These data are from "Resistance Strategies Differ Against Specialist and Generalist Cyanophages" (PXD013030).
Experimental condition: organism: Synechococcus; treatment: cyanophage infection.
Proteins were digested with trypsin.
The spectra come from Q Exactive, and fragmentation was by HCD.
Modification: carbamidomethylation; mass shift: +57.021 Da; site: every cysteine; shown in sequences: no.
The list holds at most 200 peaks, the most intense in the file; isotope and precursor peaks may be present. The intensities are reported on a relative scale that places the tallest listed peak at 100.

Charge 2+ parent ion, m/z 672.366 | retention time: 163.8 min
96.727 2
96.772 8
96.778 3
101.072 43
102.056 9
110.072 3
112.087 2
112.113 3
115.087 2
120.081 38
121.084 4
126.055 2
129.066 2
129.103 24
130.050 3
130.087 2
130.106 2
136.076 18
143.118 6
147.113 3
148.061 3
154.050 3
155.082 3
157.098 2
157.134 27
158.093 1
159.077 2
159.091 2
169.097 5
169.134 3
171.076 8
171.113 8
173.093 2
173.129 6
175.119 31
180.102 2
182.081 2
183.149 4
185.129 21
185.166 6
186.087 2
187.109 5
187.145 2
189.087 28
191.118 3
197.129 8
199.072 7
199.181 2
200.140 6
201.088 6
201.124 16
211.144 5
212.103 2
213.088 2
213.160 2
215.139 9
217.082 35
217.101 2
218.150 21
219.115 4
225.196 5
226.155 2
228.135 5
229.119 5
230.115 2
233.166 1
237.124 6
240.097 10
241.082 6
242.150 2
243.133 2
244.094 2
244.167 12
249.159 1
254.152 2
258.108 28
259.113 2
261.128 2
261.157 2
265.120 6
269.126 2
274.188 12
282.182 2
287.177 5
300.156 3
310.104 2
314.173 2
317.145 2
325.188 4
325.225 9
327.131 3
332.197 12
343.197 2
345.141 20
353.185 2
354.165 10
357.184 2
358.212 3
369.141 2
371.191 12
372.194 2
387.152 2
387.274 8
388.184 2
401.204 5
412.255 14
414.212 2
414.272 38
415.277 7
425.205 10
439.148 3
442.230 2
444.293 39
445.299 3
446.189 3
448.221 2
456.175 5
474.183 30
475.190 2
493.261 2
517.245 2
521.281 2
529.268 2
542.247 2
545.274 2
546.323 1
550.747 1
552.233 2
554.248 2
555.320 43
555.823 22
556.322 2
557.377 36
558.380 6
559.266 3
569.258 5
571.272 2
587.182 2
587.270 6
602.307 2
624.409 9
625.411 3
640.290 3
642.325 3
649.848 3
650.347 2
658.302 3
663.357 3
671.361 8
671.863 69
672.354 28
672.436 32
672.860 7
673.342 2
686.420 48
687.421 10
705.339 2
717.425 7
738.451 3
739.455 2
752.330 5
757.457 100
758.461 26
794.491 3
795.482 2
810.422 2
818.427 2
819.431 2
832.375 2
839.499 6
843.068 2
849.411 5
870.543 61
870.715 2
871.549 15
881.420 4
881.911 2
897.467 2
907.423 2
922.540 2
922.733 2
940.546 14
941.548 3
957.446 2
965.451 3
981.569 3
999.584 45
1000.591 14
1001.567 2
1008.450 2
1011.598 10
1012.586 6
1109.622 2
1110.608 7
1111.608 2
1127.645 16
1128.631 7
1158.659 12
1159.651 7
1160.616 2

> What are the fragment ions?
175.119 y1 +R, 274.188 y2 +V, 387.274 y3 +I, 444.293 y4 +G, 557.377 y5 +L, 686.420 y6 +E, 757.457 y7 +A, 870.543 y8 +L, 999.584 y9 +E, 1127.645 y10 +Q, 217.082 b2 +SE, 345.141 b3 +Q, 474.183 b4 +E, 587.270 b5 +L, 658.302 b6 +A, 957.446 b9 +ELG, 158.093 y1-NH3, 981.569 y9-H2O, 1109.622 y10-H2O, 1110.608 y10-NH3, 555.320 y10-H2O++, 199.072 b2-H2O, 327.131 b3-H2O, 456.175 b4-H2O, 569.258 b5-H2O, 640.290 b6-H2O, 189.087 a2, 317.145 a3, 446.189 a4, 663.357 parent-H2O++, 143.118 internal LG-CO, 157.134 internal LA-CO, 171.113 internal LG, 173.093 internal AE-CO, 185.129 internal LA, 185.166 internal IV-CO, 201.088 internal AE, 213.160 internal IV, 215.139 internal EL-CO, 230.115 internal EQ-CO, 240.097 internal EQ-H2O, 243.133 internal EL, 258.108 internal EQ, 300.156 internal ELG, 314.173 internal ELA, 353.185 internal QEL-H2O, 369.141 internal EQE-H2O, 371.191 internal QEL, 387.152 internal EQE, 442.230 internal QELA, 101.072 imm(Q), 102.056 imm(E), 112.087 imm(R-NH3), 259.113 internal EQ iso1, 372.194 internal QEL iso1, 445.299 y4 iso1, 475.190 b4 iso1, 555.823 y10-H2O++ iso1, 556.322 y10-H2O++ iso2, 558.380 y5 iso1, 687.421 y6 iso1, 758.461 y7 iso1, 871.549 y8 iso1, 1000.591 y9 iso1, 1111.608 y10-NH3 iso1

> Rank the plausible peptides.
SEQELAELGIVR
Confidence in the match: 99%

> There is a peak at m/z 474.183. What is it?
m/z 474.183 corresponds to b4, i.e. the first 4 residues (SEQE), charge 1+.